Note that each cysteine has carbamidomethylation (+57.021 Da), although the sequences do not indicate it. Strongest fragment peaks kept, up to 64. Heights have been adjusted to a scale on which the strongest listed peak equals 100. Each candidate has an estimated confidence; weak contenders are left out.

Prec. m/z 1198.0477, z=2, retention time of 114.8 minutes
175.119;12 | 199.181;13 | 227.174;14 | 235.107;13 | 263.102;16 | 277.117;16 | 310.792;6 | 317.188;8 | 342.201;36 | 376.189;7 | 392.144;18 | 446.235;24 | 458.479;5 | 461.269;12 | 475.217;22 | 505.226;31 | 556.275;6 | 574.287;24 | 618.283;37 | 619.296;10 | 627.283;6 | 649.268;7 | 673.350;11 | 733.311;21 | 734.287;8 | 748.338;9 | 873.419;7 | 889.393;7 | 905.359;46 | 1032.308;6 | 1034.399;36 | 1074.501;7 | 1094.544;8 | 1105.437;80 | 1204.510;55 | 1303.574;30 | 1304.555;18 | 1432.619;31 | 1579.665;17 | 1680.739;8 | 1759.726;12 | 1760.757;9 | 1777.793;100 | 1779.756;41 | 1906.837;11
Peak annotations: 175.119 [y1]; 446.235 [y4]; 618.283 [y6]; 733.311 [y7]; 905.359 [y9]; 1034.399 [y10]; 1105.437 [y11]; 1204.510 [y12]; 1303.574 [y13]; 1432.619 [y14]; 1680.739 [y16]; 889.393 [y17++]; 1906.837 [y18]; 227.174 [b2]; 342.201 [b3]; 1760.757 [y17-NH3]; 1074.501 [b9-H2O]; 199.181 [a2]; 235.107 [internal DF-CO]; 263.102 [internal DF]; 277.117 [internal FE]; 376.189 [internal LDF]; 392.144 [internal DFE]; 475.217 [internal FEPT]; 505.226 [internal LDFE]; 574.287 [internal PTFEV]; 673.350 [internal PTFEVV]
Top candidate: ILDFEPTFEVVAEGDDGDEAAR 0.99
Modifications: none; Theoretical neutral mass: 2394.0863 Da; Cleavages seen: 15 of 21; Protein: Two-component response regulator (BATR1942_15640, A0ABM5M1N6); Organism: Bacillus atrophaeus; Order not shown by the fragments: T7-F8, G14-D15, G17-D18, E19-A21

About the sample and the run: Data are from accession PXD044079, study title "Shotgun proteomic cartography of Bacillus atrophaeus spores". Species: Bacillus atrophaeus ATCC 9372. Experimental condition: strain: ATCC 9372; material: spores; extract: SDS-PAGE single band, trypsin digest. Protein digestion was performed with trypsin. Instrument = Q Exactive HF.